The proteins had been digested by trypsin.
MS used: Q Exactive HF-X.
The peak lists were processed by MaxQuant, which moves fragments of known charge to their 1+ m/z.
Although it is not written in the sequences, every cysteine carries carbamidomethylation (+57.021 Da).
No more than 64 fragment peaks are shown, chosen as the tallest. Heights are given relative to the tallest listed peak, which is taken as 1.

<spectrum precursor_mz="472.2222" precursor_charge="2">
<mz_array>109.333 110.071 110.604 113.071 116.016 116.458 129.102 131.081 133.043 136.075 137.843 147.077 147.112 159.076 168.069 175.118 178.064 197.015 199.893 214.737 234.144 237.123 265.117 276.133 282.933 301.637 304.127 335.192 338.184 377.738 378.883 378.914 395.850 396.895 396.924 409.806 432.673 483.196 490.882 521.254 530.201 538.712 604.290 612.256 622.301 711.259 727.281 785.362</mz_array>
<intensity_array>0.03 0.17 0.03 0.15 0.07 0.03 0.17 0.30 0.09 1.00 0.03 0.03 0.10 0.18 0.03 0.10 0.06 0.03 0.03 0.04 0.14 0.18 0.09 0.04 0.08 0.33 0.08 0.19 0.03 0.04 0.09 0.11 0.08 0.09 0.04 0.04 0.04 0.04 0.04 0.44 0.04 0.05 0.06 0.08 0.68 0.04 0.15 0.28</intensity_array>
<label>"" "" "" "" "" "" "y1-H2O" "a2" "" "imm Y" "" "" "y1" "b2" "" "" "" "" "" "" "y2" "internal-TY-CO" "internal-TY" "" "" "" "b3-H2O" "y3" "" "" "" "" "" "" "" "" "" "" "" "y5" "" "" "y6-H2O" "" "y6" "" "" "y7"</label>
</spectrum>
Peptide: GTYTGETSK (0.99)
Modified residues: none; Chemical formula: C39H62N10O17; Calculated monoisotopic mass: 942.4294 Da; Precursor mass error: +0.4 ppm; Backbone bonds with an ion: 6 of 8; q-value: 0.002; Order not fixed by the main ion series: G1-T2, G5-E6